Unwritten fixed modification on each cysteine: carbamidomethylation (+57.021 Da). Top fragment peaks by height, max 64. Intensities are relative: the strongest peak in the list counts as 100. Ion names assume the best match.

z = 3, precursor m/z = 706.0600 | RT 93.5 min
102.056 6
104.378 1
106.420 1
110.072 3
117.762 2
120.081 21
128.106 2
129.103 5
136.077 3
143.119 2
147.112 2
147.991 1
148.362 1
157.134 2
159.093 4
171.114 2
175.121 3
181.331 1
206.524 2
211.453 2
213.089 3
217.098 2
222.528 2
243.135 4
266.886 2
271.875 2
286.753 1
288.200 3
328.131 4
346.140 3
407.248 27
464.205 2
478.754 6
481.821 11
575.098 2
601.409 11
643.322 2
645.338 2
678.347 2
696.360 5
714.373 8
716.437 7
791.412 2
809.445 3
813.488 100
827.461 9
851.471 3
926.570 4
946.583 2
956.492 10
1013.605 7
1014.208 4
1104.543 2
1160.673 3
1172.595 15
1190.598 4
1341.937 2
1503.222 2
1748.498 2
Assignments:
  102.056 imm. E
  120.081 imm. F
  175.121 y1
  213.089 int PD
  243.135 int IE
  288.200 y2
  407.248 y7^2+
  478.754 b8^2+
  601.409 y5
  696.360 b6-H2O
  714.373 b6
  716.437 y6
  809.445 b7-H2O
  813.488 y7
  827.461 b7
  926.570 y8
  956.492 b8
  1013.605 y9
  1160.673 y10
  1172.595 b10-H2O
  1190.598 b10
Likeliest peptide: [Acetyl]-EKLDSVIEFSIPDSLLIR 99%
Modifications: acetylation on the N-terminus
Elemental formula: C96H158N22O31
Precursor error: +5.6 ppm
Matched intensity: 74%
Cleavages seen: 10 of 17
Protein match: Adenylate kinase 2, mitochondrial (AK2, P54819)
Residues: 120-137
Precursor neutral mass: 2115.158 Da

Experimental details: The sample analysed here came from Homo sapiens. The enzyme used for digestion was trypsin. The experiment used HCD for fragmentation.